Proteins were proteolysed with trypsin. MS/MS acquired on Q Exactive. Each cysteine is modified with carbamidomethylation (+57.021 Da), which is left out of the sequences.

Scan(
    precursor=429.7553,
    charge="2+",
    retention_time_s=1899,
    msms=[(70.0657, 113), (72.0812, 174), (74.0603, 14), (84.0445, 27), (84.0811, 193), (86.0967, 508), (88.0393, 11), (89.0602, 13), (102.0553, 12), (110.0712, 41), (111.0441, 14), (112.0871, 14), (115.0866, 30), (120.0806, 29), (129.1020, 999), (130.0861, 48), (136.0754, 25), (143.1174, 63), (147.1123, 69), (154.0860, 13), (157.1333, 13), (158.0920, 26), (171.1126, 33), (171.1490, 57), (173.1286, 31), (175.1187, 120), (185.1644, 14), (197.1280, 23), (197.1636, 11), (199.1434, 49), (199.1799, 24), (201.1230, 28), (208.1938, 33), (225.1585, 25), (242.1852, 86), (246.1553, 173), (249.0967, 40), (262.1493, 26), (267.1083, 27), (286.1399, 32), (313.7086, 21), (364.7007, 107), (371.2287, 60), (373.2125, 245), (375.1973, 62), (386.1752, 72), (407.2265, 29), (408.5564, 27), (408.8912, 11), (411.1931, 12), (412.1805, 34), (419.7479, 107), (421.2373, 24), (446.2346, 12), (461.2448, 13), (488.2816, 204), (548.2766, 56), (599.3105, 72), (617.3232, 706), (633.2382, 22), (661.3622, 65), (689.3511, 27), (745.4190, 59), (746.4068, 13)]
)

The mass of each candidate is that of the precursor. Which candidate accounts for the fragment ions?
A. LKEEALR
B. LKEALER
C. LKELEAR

C, sequence LKELEAR. Matched b and y ions per candidate: 7 for A, 7 for B and 9 for C.

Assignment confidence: 0.99
Peak annotations: 175.1187 [y1], 246.1553 [y2], 375.1973 [y3], 488.2816 [y4], 617.3232 [y5], 745.4190 [y6], 373.2125 [y6++], 242.1852 [b2], 371.2287 [b3], 158.0920 [y1-NH3], 599.3105 [y5-H2O], 364.7007 [y6-NH3++], 225.1585 [b2-NH3], 421.2373 [prec-NH3++], 84.0445 [Imm-E-H2O], 84.0811 [Imm-K-NH3], 86.0967 [Imm-L/I], 102.0553 [Imm-E], 112.0871 [Imm-R-NH3]